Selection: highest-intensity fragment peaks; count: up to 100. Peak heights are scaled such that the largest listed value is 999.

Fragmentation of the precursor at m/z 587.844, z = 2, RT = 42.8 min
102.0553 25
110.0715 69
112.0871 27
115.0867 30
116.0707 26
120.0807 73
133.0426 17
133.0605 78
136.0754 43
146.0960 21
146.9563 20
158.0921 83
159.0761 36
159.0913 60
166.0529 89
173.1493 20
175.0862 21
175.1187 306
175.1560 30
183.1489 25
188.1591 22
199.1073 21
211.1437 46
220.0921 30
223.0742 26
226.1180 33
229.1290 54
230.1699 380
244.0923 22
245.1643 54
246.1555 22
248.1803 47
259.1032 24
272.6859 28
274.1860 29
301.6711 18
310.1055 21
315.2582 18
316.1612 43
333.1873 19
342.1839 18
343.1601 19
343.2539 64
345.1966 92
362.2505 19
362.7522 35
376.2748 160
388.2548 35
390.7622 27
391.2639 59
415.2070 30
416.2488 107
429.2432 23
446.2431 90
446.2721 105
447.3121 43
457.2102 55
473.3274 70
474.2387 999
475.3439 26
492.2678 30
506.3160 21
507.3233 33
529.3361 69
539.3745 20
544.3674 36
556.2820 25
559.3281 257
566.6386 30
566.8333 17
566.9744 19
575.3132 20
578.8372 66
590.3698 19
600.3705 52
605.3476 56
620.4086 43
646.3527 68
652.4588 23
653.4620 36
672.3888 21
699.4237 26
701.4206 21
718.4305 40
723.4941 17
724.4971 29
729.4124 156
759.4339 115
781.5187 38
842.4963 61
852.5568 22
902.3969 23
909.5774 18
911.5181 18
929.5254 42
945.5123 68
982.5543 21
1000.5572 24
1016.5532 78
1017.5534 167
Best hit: (tmt)-WLAELSAR
Confidence: confident, 99%
Modified residues: a TMT 6/10/11-plex tag on the N-terminus | Bond coverage: 7 of 7 | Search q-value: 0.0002 | Protein match: Bifunctional uridylyltransferase/uridylyl-removing enzyme (glnD, A0ABX6NGX4) | Taxon: Oceanidesulfovibrio marinus | Stretches of unproven order: none
Ion assignments:
175.1187	y1 +R
246.1555	y2 +A
333.1873	y3 +S
446.2721	y4 +L
575.3132	y5 +E
646.3527	y6 +A
759.4339	y7 +L
416.2488	b1 +(tmt)-W
529.3361	b2 +L
600.3705	b3 +A
729.4124	b4 +E
842.4963	b5 +L
929.5254	b6 +S
1000.5572	b7 +A
158.0921	y1-NH3
229.1290	y2-NH3
316.1612	y3-NH3
429.2432	y4-NH3
911.5181	b6-H2O
982.5543	b7-H2O
388.2548	a1
701.4206	a4
578.8372	parent-H2O^2
102.0553	imm E
112.0871	imm R-NH3
159.0913	imm W
230.1699	cleaved tag

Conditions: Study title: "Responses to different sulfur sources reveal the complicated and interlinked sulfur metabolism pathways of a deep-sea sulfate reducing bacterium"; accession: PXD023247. In terms of species, the sample is from Oceanidesulfovibrio marinus. Experimental condition: run type: fraction series; strain: CS1; material: cells. Digestion of the proteins employed trypsin. Peptides were fragmented with HCD and the spectra were recorded on Q Exactive Plus.